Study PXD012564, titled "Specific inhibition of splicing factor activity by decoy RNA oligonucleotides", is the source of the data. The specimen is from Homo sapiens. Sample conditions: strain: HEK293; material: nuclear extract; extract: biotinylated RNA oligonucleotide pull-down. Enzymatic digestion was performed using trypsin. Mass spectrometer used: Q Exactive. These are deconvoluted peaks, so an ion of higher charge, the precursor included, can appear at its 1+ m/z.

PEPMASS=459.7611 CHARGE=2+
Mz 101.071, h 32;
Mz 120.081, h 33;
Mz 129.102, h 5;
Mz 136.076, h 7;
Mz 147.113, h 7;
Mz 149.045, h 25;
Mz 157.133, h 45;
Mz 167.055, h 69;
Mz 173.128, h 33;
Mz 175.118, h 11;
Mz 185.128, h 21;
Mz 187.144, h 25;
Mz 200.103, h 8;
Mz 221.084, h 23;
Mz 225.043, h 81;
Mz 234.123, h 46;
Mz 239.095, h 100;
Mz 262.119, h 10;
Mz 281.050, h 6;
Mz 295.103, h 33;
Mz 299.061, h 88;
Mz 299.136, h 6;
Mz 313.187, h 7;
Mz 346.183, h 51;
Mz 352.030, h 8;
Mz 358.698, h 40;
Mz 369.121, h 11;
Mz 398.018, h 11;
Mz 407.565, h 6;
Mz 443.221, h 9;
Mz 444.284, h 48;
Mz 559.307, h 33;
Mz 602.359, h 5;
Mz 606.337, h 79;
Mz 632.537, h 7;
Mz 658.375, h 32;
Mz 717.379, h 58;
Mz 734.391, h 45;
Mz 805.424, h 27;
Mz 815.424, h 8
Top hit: LAQFIGNR
Estimated confidence: 0.99
Chemical formula: C41H67N13O11 | Intensity explained: 35% | Cleavages seen: 5 of 7 | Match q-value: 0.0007 | Source protein: Nucleolar protein 56 (NOP56, O00567) | Taxon: Homo sapiens | Precursor neutral mass: 917.508 Da
Identified fragments:
imm Q: 101.071
imm F: 120.081
a2: 157.133
y1: 175.118
b2: 185.128
b3: 313.187
y3: 346.183
b4-NH3: 443.221
y5: 606.337
y6-NH3: 717.379
y6: 734.391
y7: 805.424